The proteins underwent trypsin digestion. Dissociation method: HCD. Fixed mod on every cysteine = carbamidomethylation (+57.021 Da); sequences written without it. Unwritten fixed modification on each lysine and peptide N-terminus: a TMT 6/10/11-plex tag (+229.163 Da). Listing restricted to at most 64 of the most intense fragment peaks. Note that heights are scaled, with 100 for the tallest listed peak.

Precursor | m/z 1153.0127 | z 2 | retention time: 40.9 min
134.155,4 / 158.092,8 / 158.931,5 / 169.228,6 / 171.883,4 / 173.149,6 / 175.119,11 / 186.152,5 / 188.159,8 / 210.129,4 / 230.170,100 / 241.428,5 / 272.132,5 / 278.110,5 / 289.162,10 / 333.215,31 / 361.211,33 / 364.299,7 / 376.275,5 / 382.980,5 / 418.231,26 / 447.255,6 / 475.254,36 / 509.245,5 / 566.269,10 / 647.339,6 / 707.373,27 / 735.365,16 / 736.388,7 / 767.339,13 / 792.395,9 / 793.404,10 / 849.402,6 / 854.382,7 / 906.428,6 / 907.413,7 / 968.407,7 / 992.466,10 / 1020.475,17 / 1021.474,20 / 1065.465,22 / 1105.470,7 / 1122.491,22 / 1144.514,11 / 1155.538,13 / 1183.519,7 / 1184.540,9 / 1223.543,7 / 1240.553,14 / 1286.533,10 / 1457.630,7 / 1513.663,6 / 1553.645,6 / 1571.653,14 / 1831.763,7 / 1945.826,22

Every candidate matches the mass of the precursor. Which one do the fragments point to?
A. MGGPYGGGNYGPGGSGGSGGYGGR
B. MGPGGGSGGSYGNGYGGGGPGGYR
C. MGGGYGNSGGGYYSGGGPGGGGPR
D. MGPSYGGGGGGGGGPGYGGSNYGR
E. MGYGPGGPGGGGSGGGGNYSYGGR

Answer A: MGGPYGGGNYGPGGSGGSGGYGGR.

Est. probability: 0.99
What each peak is:
158.092: y1-17
175.119: y1
230.170: whole tag
272.132: y3-17
289.162: y3
333.215: a1
361.211: b1
418.231: b2
447.255: a3
475.254: b3
509.245: y5
566.269: y6
707.373: a5
735.365: b5
767.339: y9
792.395: b6
849.402: b7
854.382: y10
906.428: b8
968.407: y12
1020.475: b9
1021.474: b9+i
1065.465: y13
1105.470: y14-17
1122.491: y14
1144.514: precursor-17^2
1155.538: a10
1183.519: b10
1223.543: b11-17
1240.553: b11
1513.663: y18
1553.645: y19-17